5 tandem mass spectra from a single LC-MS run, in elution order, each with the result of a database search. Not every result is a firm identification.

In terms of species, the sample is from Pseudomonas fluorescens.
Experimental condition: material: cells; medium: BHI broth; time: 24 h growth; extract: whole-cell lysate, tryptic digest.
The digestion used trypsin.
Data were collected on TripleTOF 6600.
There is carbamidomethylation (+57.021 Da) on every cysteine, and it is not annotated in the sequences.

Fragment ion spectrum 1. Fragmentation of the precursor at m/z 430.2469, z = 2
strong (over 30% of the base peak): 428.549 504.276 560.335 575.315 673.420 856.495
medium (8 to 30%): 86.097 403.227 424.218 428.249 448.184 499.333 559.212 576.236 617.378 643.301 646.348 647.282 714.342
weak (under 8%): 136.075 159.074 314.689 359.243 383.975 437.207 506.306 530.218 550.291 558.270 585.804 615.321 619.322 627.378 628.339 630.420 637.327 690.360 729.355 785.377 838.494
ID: EGLKTSPK
Probability: 25%
Alternative assignments: nothing close
Ions assigned: 86.097 L/I immonium, 159.074 a2, 428.249 b4, 560.335 y5, 673.420 y6
Likely also present: NDKDGIAATVER (3+, m/z 430.22): 403.227 y3, 504.276 y4, 530.218 b5, 575.315 y5, 643.301 b6, 646.348 y6, 714.342 b7, 785.377 b8

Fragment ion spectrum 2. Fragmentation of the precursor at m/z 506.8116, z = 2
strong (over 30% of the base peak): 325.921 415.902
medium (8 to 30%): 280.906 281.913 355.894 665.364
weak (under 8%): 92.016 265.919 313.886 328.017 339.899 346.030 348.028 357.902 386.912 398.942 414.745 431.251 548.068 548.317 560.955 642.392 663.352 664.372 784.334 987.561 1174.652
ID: unknown

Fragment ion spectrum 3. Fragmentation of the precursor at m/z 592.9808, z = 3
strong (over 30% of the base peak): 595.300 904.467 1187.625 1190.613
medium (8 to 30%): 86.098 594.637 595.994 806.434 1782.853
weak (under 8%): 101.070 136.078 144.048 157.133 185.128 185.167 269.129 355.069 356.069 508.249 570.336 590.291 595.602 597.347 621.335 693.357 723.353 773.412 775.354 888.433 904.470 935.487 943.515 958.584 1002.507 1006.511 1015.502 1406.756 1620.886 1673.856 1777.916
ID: no peptide assigned

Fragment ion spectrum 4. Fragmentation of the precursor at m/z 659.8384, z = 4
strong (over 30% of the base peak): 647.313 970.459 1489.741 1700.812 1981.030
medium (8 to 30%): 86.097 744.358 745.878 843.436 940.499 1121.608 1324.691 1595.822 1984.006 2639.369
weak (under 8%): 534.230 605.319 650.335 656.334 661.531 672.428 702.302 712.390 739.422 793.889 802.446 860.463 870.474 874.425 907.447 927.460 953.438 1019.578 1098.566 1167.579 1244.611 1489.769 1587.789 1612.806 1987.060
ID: none found

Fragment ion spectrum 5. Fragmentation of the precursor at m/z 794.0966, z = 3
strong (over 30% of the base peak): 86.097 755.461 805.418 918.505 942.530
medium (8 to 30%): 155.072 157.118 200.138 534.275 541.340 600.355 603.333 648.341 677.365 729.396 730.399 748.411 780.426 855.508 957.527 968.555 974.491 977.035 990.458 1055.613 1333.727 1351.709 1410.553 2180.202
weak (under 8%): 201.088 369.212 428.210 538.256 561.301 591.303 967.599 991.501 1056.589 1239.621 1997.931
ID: not identified